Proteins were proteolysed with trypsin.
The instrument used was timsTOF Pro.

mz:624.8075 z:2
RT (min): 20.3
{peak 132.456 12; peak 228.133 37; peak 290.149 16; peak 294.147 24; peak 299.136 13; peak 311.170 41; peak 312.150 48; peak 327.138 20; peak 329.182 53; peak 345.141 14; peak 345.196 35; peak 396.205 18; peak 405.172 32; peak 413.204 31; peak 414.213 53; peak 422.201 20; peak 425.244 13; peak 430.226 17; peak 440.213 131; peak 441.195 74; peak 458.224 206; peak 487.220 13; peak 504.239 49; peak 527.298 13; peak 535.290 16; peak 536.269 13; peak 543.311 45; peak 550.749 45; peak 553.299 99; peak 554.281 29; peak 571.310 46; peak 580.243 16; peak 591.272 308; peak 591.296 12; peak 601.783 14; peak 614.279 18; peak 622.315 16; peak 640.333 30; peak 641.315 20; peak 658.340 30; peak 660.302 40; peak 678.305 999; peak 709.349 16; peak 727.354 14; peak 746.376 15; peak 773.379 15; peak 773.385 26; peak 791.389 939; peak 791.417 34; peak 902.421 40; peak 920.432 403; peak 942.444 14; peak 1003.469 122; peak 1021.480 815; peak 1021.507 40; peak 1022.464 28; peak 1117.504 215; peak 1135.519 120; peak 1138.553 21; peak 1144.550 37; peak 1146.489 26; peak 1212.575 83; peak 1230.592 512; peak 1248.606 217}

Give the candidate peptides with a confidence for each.
LNTELSSVDDR - almost certain, 99%

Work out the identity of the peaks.
228.133: b(2); 290.149: y(2); 311.170: b(3)-18; 329.182: b(3); 345.141: int NTE; 405.172: y(3); 430.226: a(4); 440.213: b(4)-18; 441.195: b(4)-17; 458.224: b(4); 504.239: y(4); 543.311: a(5); 553.299: b(5)-18; 554.281: b(5)-17; 571.310: b(5); 591.272: y(5); 640.333: b(6)-18; 641.315: b(6)-17; 658.340: b(6); 678.305: y(6); 773.379: y(7)-18; 791.389: y(7); 902.421: y(8)-18; 920.432: y(8); 942.444: b(9)-17; 1003.469: y(9)-18; 1021.480: y(9); 1117.504: y(10)-18; 1135.519: y(10); 1248.606: parent

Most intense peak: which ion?
The peak at m/z 678.305 is the ion y(6), which here means the last 6 residues (SSVDDR), charge 1+.

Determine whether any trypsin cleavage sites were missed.
The peptide contains none.

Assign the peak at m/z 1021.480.
The signal at m/z 1021.480 corresponds to y(9), namely the last 9 residues (TELSSVDDR), charge 1+.